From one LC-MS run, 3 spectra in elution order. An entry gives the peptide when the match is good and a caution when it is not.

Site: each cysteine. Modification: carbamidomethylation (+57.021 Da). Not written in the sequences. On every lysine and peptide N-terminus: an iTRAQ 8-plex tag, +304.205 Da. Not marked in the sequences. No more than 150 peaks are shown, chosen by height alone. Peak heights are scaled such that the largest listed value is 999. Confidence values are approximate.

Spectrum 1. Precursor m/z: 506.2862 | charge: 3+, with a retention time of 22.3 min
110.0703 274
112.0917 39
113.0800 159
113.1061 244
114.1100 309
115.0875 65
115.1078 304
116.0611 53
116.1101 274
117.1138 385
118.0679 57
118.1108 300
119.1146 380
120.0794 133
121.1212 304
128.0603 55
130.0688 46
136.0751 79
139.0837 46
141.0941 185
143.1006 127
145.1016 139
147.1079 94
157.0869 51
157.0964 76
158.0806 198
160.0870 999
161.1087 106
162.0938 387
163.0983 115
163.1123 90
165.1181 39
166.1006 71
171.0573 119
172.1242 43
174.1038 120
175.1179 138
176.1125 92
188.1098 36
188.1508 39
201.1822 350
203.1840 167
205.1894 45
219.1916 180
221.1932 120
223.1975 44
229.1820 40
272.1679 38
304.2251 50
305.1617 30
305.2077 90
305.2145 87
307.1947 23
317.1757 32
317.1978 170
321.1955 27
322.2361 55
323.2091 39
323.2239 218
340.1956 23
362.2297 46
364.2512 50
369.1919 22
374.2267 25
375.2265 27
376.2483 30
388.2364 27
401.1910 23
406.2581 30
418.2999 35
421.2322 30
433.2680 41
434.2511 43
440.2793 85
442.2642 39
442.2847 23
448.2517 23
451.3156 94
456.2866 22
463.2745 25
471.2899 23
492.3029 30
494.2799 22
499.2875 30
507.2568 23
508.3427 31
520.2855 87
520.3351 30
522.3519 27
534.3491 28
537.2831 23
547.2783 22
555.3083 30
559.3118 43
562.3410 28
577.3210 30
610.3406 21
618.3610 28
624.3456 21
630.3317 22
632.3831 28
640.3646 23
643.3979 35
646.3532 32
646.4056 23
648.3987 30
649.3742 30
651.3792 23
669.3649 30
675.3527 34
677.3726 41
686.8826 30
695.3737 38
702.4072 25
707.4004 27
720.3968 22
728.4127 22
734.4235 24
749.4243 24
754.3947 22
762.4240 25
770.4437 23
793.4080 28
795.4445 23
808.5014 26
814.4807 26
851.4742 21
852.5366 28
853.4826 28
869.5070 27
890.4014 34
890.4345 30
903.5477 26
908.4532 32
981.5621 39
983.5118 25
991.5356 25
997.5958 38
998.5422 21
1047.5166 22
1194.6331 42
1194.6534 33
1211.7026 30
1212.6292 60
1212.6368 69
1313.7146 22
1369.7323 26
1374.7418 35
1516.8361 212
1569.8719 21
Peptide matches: none found

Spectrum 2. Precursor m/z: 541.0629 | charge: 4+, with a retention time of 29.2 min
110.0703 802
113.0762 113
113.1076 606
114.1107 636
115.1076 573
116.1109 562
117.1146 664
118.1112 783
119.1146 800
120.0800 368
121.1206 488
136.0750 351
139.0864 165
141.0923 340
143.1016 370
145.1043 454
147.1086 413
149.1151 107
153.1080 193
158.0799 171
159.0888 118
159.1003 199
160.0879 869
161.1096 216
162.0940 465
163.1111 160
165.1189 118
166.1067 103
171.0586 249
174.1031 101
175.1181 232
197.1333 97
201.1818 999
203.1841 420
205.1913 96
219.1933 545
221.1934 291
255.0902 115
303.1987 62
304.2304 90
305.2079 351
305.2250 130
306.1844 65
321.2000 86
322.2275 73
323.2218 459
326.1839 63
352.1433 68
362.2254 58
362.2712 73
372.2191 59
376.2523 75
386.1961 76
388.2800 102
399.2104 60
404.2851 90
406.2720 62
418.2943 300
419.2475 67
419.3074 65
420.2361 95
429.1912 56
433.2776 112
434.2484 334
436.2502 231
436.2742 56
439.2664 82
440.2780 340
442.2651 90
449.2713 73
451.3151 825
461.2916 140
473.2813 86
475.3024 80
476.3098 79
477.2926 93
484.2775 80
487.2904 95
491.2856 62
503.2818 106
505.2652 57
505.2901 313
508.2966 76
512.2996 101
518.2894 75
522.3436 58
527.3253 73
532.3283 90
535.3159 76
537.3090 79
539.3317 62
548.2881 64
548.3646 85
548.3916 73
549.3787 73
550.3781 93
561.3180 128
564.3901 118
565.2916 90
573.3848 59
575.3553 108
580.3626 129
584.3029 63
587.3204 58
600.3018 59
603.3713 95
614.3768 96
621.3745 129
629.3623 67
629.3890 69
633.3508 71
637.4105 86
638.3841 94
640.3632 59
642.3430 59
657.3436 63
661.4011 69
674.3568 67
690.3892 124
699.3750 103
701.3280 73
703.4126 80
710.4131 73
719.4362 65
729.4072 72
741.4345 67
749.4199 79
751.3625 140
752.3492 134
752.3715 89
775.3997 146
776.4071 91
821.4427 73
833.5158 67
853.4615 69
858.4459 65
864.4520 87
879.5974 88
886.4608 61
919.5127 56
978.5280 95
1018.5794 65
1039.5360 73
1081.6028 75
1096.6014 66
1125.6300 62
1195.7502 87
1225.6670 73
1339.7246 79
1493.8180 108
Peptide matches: unknown

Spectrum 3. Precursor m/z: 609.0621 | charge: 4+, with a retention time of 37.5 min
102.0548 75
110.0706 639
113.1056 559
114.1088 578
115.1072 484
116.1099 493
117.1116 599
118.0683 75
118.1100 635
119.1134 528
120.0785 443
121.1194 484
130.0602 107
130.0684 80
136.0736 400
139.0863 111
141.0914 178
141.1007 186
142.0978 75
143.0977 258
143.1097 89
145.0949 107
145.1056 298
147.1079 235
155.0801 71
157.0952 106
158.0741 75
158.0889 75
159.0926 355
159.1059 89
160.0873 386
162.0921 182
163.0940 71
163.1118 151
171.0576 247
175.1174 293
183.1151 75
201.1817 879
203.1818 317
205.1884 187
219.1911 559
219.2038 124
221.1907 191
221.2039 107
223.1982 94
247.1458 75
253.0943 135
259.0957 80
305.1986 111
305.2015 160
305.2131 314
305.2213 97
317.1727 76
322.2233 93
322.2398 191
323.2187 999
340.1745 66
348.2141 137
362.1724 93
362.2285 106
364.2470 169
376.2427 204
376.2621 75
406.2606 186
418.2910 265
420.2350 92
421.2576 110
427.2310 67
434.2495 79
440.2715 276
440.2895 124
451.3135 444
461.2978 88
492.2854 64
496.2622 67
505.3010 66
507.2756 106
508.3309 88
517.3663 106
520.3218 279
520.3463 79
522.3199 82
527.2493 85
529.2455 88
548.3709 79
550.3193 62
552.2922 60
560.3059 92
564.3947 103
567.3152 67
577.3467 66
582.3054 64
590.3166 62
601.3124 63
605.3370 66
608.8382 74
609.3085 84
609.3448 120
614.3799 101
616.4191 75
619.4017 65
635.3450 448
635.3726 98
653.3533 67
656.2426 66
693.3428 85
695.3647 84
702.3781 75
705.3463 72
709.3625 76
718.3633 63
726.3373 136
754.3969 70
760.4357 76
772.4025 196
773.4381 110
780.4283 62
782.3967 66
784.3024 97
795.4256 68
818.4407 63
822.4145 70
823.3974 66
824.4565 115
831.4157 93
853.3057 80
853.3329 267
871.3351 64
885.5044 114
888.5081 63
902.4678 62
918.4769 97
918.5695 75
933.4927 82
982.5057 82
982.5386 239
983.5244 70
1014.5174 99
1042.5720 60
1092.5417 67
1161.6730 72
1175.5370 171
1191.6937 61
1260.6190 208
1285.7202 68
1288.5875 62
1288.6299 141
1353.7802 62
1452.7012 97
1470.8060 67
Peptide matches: unidentified

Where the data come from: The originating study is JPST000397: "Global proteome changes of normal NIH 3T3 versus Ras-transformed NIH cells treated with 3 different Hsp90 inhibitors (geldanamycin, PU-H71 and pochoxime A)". Source organism: Mus musculus. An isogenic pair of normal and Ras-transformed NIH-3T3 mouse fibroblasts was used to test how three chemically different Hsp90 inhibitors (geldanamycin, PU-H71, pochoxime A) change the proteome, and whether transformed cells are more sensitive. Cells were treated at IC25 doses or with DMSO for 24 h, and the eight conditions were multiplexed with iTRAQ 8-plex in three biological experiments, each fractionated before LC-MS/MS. Digested with trypsin. Instrument: TripleTOF 5600.